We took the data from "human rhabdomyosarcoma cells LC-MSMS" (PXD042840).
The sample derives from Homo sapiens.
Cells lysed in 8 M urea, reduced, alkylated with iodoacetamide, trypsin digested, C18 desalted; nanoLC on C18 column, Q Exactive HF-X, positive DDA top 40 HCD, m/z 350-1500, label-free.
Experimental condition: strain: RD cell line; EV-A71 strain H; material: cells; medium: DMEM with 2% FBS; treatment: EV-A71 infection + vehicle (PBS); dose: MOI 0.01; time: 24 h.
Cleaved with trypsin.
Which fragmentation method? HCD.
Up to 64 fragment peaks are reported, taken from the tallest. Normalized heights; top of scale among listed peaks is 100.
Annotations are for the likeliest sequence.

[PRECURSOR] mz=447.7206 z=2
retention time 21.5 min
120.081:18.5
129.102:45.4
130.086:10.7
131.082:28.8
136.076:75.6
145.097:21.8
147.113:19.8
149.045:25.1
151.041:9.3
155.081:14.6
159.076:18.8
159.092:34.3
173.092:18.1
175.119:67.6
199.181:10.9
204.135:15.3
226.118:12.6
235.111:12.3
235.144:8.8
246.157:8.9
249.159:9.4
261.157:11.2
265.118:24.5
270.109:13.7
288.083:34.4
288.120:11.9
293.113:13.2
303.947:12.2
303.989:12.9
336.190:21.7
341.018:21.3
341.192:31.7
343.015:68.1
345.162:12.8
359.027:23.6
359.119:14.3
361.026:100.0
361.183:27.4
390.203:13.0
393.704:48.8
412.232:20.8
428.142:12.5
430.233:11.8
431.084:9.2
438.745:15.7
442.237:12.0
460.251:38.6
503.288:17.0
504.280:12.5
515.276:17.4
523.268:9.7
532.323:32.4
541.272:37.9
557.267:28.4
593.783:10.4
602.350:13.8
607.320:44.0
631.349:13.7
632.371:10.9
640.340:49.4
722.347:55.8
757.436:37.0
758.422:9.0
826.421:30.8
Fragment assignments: 120.081: immonium F | 145.097: a2 | 155.081: b2-H2O | 173.092: b2 | 175.119: y1 | 270.109: b3-H2O | 288.120: b3 | 361.183: y3 | 442.237: y4-H2O | 460.251: y4 | 607.320: y5 | 722.347: y6
Best match: ATDFVADR (confidence 0.99)
PTMs: none
Chemical formula: C38H59N11O14
Explained intensity: 22%
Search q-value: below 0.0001
Protein's organism: Homo sapiens
Neutral mass: 893.427 Da
Order taken from the database: A1-T2, A6-D7